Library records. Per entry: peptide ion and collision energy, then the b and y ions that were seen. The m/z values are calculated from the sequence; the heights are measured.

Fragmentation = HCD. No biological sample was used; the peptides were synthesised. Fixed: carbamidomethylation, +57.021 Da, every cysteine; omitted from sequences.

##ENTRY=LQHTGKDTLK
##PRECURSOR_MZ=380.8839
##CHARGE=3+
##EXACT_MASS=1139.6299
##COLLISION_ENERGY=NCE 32
     peak_mz    INTENSITY   annotation
--------------------------------------
      147.11          999          y1+
      242.15          130          b2+
      260.20          230          y2+
      331.20           90         y6++
      361.24          380          y3+
      379.21          120          b3+
      450.25          310         y8++
      476.27          480          y4+
      480.26           80          b4+
      604.37           70          y5+
      661.39          380          y6+
      762.44          729          y7+
      881.45           60          b8+

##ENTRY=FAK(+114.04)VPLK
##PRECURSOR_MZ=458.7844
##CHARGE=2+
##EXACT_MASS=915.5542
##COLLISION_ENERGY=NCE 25
     peak_mz    INTENSITY   annotation
--------------------------------------
      147.11          380          y1+
      219.11          350          b2+
      260.20          110          y2+
      329.19           30         b5++
      349.73          150         y5++
      357.25          739          y3+
      385.25          140         y6++
      456.32          310          y4+
      461.25          270          b3+
      560.32          430          b4+
      657.37           50          b5+
      698.46          999          y5+
      769.49          519          y6+
      770.46          370          b6+

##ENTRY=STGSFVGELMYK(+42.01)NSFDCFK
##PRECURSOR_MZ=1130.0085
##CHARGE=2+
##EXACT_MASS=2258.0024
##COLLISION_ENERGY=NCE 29
     peak_mz    INTENSITY   annotation
--------------------------------------
      147.11           60          y1+
      189.09           80          b2+
      294.18          130          y2+
      333.14          210          b4+
      454.21          320          y3+
      480.21          250          b5+
      569.24          410          y4+
      579.28          220          b6+
      716.31          350          y5+
      765.34           90          b8+
      803.34          579          y6+
      878.43          220          b9+
      917.38          699          y7+
     1087.49          929          y8+
     1250.55          999          y9+
     1381.59          639         y10+
     1494.68          559         y11+
     1680.74          729         y13+

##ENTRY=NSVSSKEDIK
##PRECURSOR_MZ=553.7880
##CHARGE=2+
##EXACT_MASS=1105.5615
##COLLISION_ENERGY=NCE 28
     peak_mz    INTENSITY   annotation
--------------------------------------
      147.11          310          y1+
      202.08          310          b2+
      260.20          999          y2+
      301.15          280          b3+
      302.16           40         b6++
      375.22           50          y3+
      388.18           50          b4+
      403.72           50         y7++
      453.25          190         y8++
      496.77          260         y9++
      504.27           60          y4+
      632.36           50          y5+
      719.39          180          y6+
      806.43          949          y7+
      847.38          759          b8+
      905.49          350          y8+
      960.46          100          b9+
      992.53           60          y9+

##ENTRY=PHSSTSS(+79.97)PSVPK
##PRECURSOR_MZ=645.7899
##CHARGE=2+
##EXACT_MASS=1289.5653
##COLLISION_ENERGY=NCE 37
     peak_mz    INTENSITY   annotation
--------------------------------------
      147.11          190          y1+
      235.12          599          b2+
      244.17          999          y2+
      322.15           40          b3+
      343.23           40          y3+
      391.18           20         y7++
      409.18           30          b4+
      510.23           20          b5+
      527.32           70          y5+
      597.26           20          b6+
      948.35           20          b9+
     1047.41           20         b10+
     1056.46           20         y10+

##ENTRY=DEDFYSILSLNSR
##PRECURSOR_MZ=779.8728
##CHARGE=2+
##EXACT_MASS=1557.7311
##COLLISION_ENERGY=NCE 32
     peak_mz    INTENSITY   annotation
--------------------------------------
      175.12          120          y1+
      245.08          310          b2+
      262.15           40          y2+
      360.10          839          b3+
      376.19          130          y3+
      489.28          130          y4+
      507.17          140          b4+
      576.31          549          y5+
      670.24           40          b5+
      689.39          799          y6+
      722.36           40        y12++
      757.27           30          b6+
      802.48          310          y7+
      889.51          999          y8+
     1052.57          669          y9+
     1199.64          130         y10+
     1314.67          180         y11+

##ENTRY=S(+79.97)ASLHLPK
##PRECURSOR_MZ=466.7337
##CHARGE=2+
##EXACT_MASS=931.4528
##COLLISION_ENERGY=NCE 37
     peak_mz    INTENSITY   annotation
--------------------------------------
      147.11          370          y1+
      239.04           20          b2+
      244.17          999          y2+
      247.66           30         y4++
      304.20           10         y5++
      326.07           20          b3+
      347.72           60         y6++
      357.25          180          y3+
      494.31          110          y4+
      576.22           20          b5+
      607.39           50          y5+
      694.42           60          y6+

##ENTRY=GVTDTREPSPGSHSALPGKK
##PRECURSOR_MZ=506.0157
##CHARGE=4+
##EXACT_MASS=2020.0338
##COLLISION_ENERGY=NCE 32
     peak_mz    INTENSITY   annotation
--------------------------------------
      147.11          126          y1+
      157.10          210          b2+
      258.14           21          b3+
      275.21           21          y2+
      332.23           11          y3+
      360.20           21       y11+++
      419.25           84         y8++
      429.28          179          y4+
      462.77           21         y9++
      491.28           21        y10++
      539.80          210        y11++
      542.37           32          y5+
      550.30          368       y16+++
      588.64          158       y17+++
      613.40           74          y6+
      622.32          999       y18+++
      625.65           32       b19+++
      631.85           42        y13++
      700.44          147          y7+
      759.36           21          b7+
      796.89           11        b16++
      837.49           21          y8+
      981.55           11         y10+

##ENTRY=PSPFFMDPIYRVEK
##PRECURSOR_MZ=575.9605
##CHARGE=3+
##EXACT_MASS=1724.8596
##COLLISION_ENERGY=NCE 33
     peak_mz    INTENSITY   annotation
--------------------------------------
      147.11          110          y1+
      185.09          390          b2+
      276.16           40          y2+
      282.14           10          b3+
      375.22           20          y3+
      429.21           80          b4+
      452.77          799         y7++
      510.28           90         y8++
      531.32           90          y4+
      575.80          150         y9++
      576.28          140          b5+
      649.33          330        y10++
      694.39          470          y5+
      707.32           40          b6+
      722.87          260        y11++
      771.39          330        y12++
      807.47          140          y6+
      814.91          110        y13++
      822.35          110          b7+
      904.53          999          y7+
     1019.55          250          y8+
     1150.59          170          y9+
     1297.66          140         y10+
     1444.73           40         y11+